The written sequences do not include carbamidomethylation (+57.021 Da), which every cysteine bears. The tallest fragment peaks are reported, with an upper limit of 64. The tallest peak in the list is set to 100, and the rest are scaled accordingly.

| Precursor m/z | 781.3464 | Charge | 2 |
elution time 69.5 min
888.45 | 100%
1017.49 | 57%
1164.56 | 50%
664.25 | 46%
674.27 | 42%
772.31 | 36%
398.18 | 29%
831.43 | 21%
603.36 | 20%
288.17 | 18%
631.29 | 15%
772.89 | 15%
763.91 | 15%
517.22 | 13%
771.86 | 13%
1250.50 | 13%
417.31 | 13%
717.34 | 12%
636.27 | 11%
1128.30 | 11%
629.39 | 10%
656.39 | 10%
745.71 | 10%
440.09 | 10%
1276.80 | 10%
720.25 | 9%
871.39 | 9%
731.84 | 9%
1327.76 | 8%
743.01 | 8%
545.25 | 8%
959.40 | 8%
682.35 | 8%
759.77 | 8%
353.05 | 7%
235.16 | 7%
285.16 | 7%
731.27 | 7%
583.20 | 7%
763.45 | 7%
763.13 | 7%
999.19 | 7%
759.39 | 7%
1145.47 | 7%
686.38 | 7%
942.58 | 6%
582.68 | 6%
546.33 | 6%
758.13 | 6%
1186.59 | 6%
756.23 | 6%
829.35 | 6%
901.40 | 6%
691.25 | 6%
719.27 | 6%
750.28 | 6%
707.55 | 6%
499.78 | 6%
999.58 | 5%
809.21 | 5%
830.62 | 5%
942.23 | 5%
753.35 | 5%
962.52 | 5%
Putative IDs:
1. AYYFEGNNGEEIR (very high)
Modifications: none
Calculated mass: 1560.6845 Da
Intensity explained: 62%
Bonds covered: 11 of 12
Source protein: Elongation factor G, mitochondrial (AB1Y20_004918, A0AB34J0I7)
Order taken from the database: I12-R13
Interpreted peaks: b2 235.16, y2 288.17, b3 398.18, y3 417.31, a4 517.22, b4 545.25, y4 546.33, y5 603.36, b5-H2O 656.39, y11(2+) 664.25, b5 674.27, y6 717.34, b6 731.27, y12(2+) 745.71, precursor-H2O(2+) 772.31, y7 831.43, y8-NH3 871.39, y8 888.45, b8 959.40, y9 1017.49, b10 1145.47, y10 1164.56, y11 1327.76

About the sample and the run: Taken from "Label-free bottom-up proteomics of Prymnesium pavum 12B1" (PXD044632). Sample organism: Prymnesium parvum. Sample details: strain: 12B1; material: lyophilized cell pellet; extract: tryptic peptides (urea/SDS lysate). Proteolytic enzyme: trypsin. The measurements used Orbitrap Fusion as the mass spectrometer and CID for fragmentation. Fragments were measured at unit resolution, so match them within 0.5 m/z.